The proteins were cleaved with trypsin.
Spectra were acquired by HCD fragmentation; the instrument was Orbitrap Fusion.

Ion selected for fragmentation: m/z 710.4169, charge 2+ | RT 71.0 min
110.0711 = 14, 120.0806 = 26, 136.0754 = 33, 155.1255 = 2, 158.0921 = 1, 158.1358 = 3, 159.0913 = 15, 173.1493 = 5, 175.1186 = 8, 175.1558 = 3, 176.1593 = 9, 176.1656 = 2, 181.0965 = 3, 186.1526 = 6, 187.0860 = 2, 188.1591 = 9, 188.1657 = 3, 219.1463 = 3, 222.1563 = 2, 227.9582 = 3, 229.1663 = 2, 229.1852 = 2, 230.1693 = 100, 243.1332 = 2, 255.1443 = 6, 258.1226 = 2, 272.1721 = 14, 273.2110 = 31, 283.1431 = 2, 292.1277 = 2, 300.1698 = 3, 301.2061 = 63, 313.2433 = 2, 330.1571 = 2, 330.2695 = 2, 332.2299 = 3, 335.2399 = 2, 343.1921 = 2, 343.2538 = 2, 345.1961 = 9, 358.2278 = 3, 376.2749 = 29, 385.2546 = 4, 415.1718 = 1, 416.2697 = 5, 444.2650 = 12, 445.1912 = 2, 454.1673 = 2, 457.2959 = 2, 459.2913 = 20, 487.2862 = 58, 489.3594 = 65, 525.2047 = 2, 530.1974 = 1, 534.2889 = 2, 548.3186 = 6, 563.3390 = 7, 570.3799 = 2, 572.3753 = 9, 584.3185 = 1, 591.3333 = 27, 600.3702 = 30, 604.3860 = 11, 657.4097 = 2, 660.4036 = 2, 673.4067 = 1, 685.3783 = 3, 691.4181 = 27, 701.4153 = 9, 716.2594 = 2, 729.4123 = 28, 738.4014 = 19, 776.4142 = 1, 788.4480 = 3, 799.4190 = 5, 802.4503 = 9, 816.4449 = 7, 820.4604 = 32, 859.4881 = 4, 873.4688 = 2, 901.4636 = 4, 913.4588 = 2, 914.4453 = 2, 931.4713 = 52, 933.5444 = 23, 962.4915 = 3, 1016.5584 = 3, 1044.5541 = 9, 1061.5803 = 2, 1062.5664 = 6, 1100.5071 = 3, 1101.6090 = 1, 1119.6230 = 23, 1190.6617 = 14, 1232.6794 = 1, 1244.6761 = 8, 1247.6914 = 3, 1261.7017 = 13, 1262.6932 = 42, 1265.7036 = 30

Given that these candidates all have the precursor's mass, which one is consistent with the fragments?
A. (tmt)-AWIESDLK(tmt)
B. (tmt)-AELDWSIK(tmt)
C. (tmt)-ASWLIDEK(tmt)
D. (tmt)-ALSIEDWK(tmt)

A. b and y ions matched to peaks: 14 for A, 6 for B, 4 for C and 4 for D.

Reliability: 99%
Explained peaks: 159.0913 (imm. W), 230.1693 (intact tag), 243.1332 (internal IE), 273.2110 (a1), 300.1698 (internal WI), 301.2061 (b1), 376.2749 (y1), 445.1912 (internal IESD), 459.2913 (a2), 487.2862 (b2), 489.3594 (y2), 572.3753 (a3), 600.3702 (b3), 604.3860 (y3), 673.4067 (y4-18), 691.4181 (y4), 701.4153 (precursor-18^2), 729.4123 (b4), 788.4480 (a5), 802.4503 (y5-18), 816.4449 (b5), 820.4604 (y5), 913.4588 (b6-18), 931.4713 (b6), 933.5444 (y6), 1016.5584 (a7), 1044.5541 (b7), 1101.6090 (y7-18), 1119.6230 (y7)